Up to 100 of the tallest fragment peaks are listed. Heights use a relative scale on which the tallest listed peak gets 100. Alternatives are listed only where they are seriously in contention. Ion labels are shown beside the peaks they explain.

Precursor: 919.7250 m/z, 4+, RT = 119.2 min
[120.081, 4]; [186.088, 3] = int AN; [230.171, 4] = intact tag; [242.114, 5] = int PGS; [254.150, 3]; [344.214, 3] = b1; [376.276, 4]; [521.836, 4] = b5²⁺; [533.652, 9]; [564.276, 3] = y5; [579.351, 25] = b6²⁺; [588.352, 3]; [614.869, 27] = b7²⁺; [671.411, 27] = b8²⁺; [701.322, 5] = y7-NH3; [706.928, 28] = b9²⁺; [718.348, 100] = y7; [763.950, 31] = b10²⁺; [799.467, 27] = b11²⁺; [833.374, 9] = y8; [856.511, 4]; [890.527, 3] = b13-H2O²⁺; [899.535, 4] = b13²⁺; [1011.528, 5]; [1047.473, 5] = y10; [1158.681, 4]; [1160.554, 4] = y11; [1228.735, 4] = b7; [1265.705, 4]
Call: [TMT6plex]-NK[TMT6plex]EVIDAIANAISATEGC[Carbamidomethyl]SLLDVDPGSSTNR
Probability: 90%
Chemical formula: C148[13C]8H261N41[15N]2O56S
Explained intensity: 89%
Source protein: Formimidoyltransferase-cyclodeaminase (ftcd, A0A8M1PIL2)
Protein's organism: Danio rerio
Order not shown by the fragments: K2-I5, I12-S13, A14-L20, D22-V23, P25-G26, S27-R31

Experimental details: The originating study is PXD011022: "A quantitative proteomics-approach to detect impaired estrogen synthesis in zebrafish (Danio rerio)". organism=Danio rerio. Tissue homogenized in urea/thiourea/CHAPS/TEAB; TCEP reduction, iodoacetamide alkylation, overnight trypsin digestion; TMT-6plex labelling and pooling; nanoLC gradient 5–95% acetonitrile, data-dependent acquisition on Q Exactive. Sample details: material: liver; time: 21 days exposure. The digestion used trypsin. Acquired on Q Exactive.